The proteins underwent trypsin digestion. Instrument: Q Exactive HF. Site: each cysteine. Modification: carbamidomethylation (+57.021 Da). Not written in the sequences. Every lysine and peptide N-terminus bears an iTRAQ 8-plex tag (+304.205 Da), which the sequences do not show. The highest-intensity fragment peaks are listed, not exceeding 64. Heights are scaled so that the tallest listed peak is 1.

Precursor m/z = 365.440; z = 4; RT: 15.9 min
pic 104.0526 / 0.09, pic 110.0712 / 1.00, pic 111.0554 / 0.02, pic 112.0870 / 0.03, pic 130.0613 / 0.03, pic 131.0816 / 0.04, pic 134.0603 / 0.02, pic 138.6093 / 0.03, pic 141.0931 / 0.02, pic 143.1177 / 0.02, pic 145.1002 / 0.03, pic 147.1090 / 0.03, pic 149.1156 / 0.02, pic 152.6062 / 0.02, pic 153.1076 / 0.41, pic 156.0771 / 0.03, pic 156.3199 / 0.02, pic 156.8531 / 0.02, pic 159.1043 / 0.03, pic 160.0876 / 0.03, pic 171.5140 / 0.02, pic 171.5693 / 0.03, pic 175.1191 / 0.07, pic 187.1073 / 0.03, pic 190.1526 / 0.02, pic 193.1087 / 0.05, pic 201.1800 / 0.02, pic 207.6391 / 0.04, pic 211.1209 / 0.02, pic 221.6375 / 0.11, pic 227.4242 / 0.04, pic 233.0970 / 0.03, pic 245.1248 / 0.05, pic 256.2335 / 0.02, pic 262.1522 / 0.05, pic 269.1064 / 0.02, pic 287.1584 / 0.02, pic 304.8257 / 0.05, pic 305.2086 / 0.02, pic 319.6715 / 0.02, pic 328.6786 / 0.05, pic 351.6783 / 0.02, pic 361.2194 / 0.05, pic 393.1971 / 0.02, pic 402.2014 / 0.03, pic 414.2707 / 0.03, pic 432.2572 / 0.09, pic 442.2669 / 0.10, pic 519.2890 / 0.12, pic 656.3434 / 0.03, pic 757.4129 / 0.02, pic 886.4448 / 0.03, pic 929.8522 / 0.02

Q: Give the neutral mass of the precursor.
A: A neutral mass of 1457.731 Da follows from (m/z − 1.00728) × 4.

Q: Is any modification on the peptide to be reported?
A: No modifications to list.

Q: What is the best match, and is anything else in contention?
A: HMETHSAVSR, 99%

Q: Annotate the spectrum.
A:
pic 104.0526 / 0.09 [immonium M], pic 110.0712 / 1.00 [immonium H], pic 111.0554 / 0.02 [unknown], pic 112.0870 / 0.03 [immonium R-17], pic 130.0613 / 0.03 [unknown], pic 131.0816 / 0.04 [unknown], pic 134.0603 / 0.02 [unknown], pic 138.6093 / 0.03 [unknown], pic 141.0931 / 0.02 [unknown], pic 143.1177 / 0.02 [unknown], pic 145.1002 / 0.03 [unknown], pic 147.1090 / 0.03 [unknown], pic 149.1156 / 0.02 [unknown], pic 152.6062 / 0.02 [unknown], pic 153.1076 / 0.41 [unknown], pic 156.0771 / 0.03 [unknown], pic 156.3199 / 0.02 [unknown], pic 156.8531 / 0.02 [unknown], pic 159.1043 / 0.03 [unknown], pic 160.0876 / 0.03 [unknown], pic 171.5140 / 0.02 [unknown], pic 171.5693 / 0.03 [unknown], pic 175.1191 / 0.07 [y1], pic 187.1073 / 0.03 [VS internal], pic 190.1526 / 0.02 [unknown], pic 193.1087 / 0.05 [unknown], pic 201.1800 / 0.02 [unknown], pic 207.6391 / 0.04 [unknown], pic 211.1209 / 0.02 [unknown], pic 221.6375 / 0.11 [b1^2], pic 227.4242 / 0.04 [unknown], pic 233.0970 / 0.03 [unknown], pic 245.1248 / 0.05 [y2-17], pic 256.2335 / 0.02 [unknown], pic 262.1522 / 0.05 [y2], pic 269.1064 / 0.02 [unknown], pic 287.1584 / 0.02 [b2^2], pic 304.8257 / 0.05 [unknown], pic 305.2086 / 0.02 [unknown], pic 319.6715 / 0.02 [y6-18^2], pic 328.6786 / 0.05 [y6^2], pic 351.6783 / 0.02 [b3^2], pic 361.2194 / 0.05 [y3], pic 393.1971 / 0.02 [b4-18^2], pic 402.2014 / 0.03 [b4^2], pic 414.2707 / 0.03 [a1], pic 432.2572 / 0.09 [y4], pic 442.2669 / 0.10 [b1], pic 519.2890 / 0.12 [y5], pic 656.3434 / 0.03 [y6], pic 757.4129 / 0.02 [unknown], pic 886.4448 / 0.03 [y8], pic 929.8522 / 0.02 [unknown]